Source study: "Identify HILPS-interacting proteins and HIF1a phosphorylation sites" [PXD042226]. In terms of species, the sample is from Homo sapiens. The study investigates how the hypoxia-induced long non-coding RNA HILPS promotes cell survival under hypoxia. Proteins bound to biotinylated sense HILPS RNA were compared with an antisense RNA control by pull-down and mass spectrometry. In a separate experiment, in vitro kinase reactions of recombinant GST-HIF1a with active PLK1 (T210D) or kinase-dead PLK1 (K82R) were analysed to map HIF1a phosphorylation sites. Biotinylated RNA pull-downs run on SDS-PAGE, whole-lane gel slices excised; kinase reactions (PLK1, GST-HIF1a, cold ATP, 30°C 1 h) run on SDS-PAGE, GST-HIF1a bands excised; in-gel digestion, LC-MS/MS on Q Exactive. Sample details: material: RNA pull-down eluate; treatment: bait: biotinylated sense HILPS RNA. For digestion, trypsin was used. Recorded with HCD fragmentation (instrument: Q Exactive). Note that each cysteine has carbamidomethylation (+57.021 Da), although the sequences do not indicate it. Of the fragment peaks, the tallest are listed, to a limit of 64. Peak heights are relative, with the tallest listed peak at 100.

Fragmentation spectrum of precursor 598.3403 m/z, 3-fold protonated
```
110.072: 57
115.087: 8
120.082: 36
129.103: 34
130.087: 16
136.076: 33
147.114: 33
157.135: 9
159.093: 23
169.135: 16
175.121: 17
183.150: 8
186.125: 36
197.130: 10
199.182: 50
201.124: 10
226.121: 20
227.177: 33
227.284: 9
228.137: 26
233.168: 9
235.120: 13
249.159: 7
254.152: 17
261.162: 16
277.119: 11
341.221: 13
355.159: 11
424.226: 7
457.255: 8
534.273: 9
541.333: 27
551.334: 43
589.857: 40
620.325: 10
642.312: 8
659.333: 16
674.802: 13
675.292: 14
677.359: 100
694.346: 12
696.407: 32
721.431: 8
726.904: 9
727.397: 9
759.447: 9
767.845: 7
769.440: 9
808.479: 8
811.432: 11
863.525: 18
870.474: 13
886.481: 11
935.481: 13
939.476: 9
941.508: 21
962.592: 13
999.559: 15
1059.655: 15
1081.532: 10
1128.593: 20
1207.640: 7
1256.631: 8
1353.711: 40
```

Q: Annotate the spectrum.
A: 129.103 -> y1-H2O | 130.087 -> y1-NH3 | 136.076 -> imm Y | 147.114 -> y1 | 199.182 -> a2 | 227.177 -> b2 | 341.221 -> b3 | 620.325 -> y10-NH3²⁺ | 677.359 -> y11²⁺ | 886.481 -> y7 | 999.559 -> y8 | 1128.593 -> y9 | 1353.711 -> y11

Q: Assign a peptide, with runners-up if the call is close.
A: ILNVPQELYEKGYVK [good, 90%]

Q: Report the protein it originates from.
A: Acetyl-CoA carboxylase 1 (ACACA, Q13085), residues 278 to 292.

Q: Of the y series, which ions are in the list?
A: y1, y7, y8, y9 and y11.

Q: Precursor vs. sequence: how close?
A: By calculation the m/z is 598.3330, which means an error of +12.2 ppm.